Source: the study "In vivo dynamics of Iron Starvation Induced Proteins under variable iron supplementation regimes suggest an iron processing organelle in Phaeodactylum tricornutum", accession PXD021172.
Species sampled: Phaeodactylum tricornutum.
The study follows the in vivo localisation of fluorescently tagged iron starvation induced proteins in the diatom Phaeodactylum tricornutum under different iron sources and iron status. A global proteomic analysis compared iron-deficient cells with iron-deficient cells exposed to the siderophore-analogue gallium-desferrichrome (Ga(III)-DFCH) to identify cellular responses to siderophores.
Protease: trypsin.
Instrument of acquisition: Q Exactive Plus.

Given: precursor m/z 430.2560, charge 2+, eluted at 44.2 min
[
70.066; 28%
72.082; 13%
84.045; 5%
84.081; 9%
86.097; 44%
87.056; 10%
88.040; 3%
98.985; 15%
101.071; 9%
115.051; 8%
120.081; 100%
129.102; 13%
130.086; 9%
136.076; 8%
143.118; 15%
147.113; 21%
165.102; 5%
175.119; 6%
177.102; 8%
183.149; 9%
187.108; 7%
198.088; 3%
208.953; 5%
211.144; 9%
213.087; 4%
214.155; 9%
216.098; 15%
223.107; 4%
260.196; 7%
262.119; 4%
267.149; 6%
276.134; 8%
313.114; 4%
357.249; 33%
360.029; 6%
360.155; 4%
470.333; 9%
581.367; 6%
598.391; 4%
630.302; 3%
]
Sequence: GGFQIPLK - 99%
Mods: none
Formula: C41H66N10O10
Theoretical neutral mass: 858.4963 Da
Precursor error: +1.3 ppm
Intensity explained: 71%
Cleavages seen: 6 of 7
Source protein: Uncharacterized protein (PTTT1_LOCUS9437, A0A8J9SGI1)
Neutral mass: 858.497 Da
Stretches of unproven order: none
What each peak is:
147.113,y(1)
260.196,y(2)
357.249,y(3)
470.333,y(4)
598.391,y(5)
115.051,b(2)
262.119,b(3)
129.102,y(1)-H2O
130.086,y(1)-NH3
581.367,y(5)-NH3
87.056,a(2)
183.149,internal IP-CO
211.144,internal IP
276.134,internal FQ
70.066,imm. P
84.045,imm. Q-NH3
84.081,imm. K-NH3
86.097,imm. L/I
101.071,imm. Q
120.081,imm. F